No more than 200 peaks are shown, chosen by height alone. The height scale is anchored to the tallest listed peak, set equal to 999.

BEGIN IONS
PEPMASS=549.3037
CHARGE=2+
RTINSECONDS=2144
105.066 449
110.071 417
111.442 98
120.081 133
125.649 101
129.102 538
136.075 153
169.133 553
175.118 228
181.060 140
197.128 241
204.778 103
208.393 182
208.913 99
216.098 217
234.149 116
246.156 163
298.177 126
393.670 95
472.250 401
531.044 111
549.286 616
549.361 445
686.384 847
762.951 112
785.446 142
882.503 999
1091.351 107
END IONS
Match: SQPVTLPEAR, probability 99%
PTMs: none; Calculated monoisotopic mass: 1096.5877 Da; Backbone bonds with an ion: 6 of 9; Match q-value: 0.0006; From protein: [F-actin]-monooxygenase MICAL3 (MICAL3, Q7RTP6); Location: 1225-1234; Measured neutral mass: 1096.593 Da; Residues whose order the peaks leave open: S1-Q2, T5-L6, P7-E8
Fragment annotation: 882.50 y8 | 686.38 y6 | 169.13 int(PV-CO) | 472.25 y4 | 197.13 int(PV) | 175.12 y1 | 216.10 b2 | 246.16 y2 | 785.45 y7 | 298.18 int(PVT)

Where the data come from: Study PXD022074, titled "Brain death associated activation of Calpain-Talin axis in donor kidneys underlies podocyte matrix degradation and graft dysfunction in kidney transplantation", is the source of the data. Taxonomy: Homo sapiens. Sample conditions: run type: fraction series; material: kidney cortex biopsy, pooled; fraction: gel slice 04. For digestion, trypsin was used. MS instrument: Q Exactive HF.